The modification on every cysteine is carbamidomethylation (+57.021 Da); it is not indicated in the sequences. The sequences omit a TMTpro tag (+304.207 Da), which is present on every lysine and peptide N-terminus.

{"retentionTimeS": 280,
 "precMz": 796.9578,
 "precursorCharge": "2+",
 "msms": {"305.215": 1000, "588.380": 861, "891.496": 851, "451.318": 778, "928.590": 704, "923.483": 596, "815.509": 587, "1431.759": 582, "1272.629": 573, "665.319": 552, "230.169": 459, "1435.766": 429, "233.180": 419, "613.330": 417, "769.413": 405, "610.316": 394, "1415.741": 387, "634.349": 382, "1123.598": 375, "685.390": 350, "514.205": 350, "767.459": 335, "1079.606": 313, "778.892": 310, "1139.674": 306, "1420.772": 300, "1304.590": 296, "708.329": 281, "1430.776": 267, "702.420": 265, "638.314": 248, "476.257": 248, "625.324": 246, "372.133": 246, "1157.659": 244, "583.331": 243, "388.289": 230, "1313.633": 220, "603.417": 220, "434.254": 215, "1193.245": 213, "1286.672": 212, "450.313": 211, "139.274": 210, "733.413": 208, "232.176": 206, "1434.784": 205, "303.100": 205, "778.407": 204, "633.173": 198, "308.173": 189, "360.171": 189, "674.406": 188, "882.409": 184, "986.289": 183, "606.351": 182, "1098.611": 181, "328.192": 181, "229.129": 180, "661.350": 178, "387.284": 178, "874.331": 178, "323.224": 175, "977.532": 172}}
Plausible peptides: {"MNDILNHK": "99%"}
PTMs: only the fixed ones | Bonds covered: 6 of 7 | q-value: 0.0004 | From protein: Bleomycin hydrolase (BLMH, Q13867) | Residues: 177-184 | Precursor neutral mass: 1591.901 Da | Order not shown by the fragments: N2-D3
Fragment assignments:
- y1, 451.318
- y2, 588.380
- y3, 702.420
- y4, 815.509
- y5, 928.590
- y7, 1157.659
- b3, 665.319
- b4, 778.407
- b5, 891.496
- y3-NH3, 685.390
- cleaved tag, 305.215

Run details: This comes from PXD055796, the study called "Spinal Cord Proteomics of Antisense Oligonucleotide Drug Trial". The origin of the sample is Homo sapiens. Sample details: run type: fraction series; material: spinal cord tissue; extract: high-pH reversed-phase peptide fraction; fraction: 05. The sample was digested using trypsin. Instrument: Orbitrap Astral; fragmentation: HCD.